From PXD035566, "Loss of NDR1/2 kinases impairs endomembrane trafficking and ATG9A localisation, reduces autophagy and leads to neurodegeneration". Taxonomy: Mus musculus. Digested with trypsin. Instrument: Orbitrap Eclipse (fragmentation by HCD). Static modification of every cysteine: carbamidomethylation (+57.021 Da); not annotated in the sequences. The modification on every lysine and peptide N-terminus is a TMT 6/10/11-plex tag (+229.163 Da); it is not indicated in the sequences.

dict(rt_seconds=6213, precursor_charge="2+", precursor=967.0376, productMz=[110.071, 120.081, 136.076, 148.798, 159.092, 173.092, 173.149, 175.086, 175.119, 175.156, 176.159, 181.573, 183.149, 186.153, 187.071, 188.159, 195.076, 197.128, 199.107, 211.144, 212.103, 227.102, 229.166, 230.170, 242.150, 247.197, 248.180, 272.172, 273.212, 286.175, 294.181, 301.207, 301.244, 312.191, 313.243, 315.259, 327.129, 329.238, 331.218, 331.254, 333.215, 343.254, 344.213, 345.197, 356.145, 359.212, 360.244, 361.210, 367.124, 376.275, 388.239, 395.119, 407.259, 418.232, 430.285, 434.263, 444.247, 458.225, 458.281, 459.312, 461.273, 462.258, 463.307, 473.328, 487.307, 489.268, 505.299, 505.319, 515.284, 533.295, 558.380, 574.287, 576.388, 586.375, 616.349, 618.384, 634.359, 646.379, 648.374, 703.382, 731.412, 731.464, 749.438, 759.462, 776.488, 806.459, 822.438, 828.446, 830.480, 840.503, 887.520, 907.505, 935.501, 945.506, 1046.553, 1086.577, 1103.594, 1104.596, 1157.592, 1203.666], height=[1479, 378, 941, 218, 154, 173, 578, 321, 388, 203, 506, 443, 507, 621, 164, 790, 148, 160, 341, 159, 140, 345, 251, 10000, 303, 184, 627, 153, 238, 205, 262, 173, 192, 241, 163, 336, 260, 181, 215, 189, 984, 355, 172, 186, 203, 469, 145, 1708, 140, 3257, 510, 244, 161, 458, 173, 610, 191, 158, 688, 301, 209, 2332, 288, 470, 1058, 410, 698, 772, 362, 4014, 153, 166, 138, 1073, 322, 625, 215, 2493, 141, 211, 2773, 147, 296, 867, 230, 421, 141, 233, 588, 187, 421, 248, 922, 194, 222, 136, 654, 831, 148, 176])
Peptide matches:
* MTAILQTDVPEEK [near certain, 99%]
Chemical formula: C79[13C]8H147N17[15N]2O27S
Share of listed intensity explained: 64%
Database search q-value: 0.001
Source protein: 480-kDa ankyrinG (Ank3, W6PPR4)
Protein positions: 1914-1926
Protein's organism: Mus musculus
Observed mass: 1932.061 Da
Order not fixed by the main ion series: none
Ions assigned: 173.09 (int. TA) | 197.13 (int. VP) | 199.11 (int. PE-CO) | 227.10 (int. PE) | 230.17 (intact tag) | 242.15 (int. LQ) | 286.18 (int. TAI) | 333.22 (a1) | 356.15 (int. PEE) | 361.21 (b1) | 376.28 (y1) | 434.26 (a2) | 444.25 (b2-H2O) | 458.23 (int. LQTD) | 462.26 (b2) | 487.31 (y2-H2O) | 505.30 (a3) | 505.32 (y2) | 515.28 (b3-H2O) | 533.30 (b3) | 616.35 (y3-H2O) | 618.38 (a4) | 634.36 (y3) | 646.38 (b4) | 731.41 (y4) | 731.46 (a5) | 759.46 (b5) | 830.48 (y5) | 887.52 (b6) | 945.51 (y6) | 1046.55 (y7) | 1086.58 (b8-NH3) | 1103.59 (b8) | 1104.60 (b8 isotope) | 1157.59 (y8-NH3)